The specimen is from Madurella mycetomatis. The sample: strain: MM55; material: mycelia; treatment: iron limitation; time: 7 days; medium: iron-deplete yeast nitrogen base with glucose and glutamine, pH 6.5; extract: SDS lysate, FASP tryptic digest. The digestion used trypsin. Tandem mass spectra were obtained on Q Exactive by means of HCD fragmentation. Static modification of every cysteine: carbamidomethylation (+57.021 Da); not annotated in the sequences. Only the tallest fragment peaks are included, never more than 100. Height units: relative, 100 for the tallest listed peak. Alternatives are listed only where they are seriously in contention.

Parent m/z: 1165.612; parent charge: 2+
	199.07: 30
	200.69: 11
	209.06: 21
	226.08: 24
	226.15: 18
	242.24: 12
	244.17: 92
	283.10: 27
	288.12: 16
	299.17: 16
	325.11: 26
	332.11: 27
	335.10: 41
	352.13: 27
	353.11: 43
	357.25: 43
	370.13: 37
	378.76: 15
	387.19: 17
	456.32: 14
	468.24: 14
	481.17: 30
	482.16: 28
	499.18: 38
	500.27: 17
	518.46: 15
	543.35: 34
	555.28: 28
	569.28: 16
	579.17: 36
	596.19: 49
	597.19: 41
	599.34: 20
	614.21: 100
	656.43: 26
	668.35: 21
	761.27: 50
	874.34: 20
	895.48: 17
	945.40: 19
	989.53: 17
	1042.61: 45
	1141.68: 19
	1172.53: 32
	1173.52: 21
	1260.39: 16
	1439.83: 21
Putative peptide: QNGSEDFLANLVSEAVLSVLPK, probability 90%
Modified residues: none | Chemical formula: C103H168N26O35 | Calculated mass: 2329.2165 Da | Bond coverage: 8 of 21 | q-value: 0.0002 | Neutral mass: 2329.209 Da | Order not shown by the fragments: Q1-L8, A9-L11, S13-V16, P21-K22
What each peak is: 226.08 (b2-NH3+), 226.15 (y2-H2O+), 244.17 (y2+), 283.10 (b3-NH3+), 288.12 (int(SEA)), 299.17 (int(LAN)), 332.11 (int(SED)), 357.25 (y3+), 370.13 (b4-NH3+), 387.19 (int(VSEA)), 456.32 (y4+), 499.18 (b5-NH3+), 543.35 (y5+), 614.21 (b6-NH3+), 656.43 (y6+), 761.27 (b7-NH3+), 874.34 (b8-NH3+), 945.40 (b9-NH3+), 1042.61 (y10+), 1141.68 (y11+), 1172.53 (b11-NH3+), 1439.83 (y14+)